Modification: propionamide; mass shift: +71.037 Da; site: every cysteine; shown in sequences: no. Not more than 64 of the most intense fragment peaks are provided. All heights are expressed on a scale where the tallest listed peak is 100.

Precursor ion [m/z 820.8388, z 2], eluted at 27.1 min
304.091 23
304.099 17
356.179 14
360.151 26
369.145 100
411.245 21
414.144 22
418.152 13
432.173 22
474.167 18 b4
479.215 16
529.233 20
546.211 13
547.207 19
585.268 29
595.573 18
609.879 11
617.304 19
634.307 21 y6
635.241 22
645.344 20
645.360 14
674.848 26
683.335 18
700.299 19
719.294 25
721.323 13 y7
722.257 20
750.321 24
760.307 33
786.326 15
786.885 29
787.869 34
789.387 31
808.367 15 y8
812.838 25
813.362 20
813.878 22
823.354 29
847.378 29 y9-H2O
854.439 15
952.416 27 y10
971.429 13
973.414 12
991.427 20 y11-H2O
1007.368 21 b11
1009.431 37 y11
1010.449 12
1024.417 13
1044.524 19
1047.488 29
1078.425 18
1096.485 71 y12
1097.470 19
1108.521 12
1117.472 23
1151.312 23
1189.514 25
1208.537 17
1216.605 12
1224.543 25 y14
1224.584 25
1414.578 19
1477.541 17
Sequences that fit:
* (+42.01)-AECGASGSGSSGDSLDK - 99%
Modifications: acetylation on the N-terminus
Elemental formula: C62H101N19O31S
Calculated mass: 1639.6632 Da
Matched intensity: 20%
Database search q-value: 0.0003
From protein: 4'-phosphopantetheine phosphatase (PANK4, Q9NVE7)
Position in protein: 2-18
Protein's organism: Homo sapiens
Measured neutral mass: 1639.663 Da

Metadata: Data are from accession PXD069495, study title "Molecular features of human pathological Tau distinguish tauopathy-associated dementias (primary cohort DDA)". Sample source (organism): Homo sapiens. Recorded for this sample: material: cerebral cortex; clinical group: chronic traumatic encephalopathy; extract: sarkosyl-insoluble fraction. The proteins underwent trypsin digestion. What were the spectra measured on? timsTOF Pro.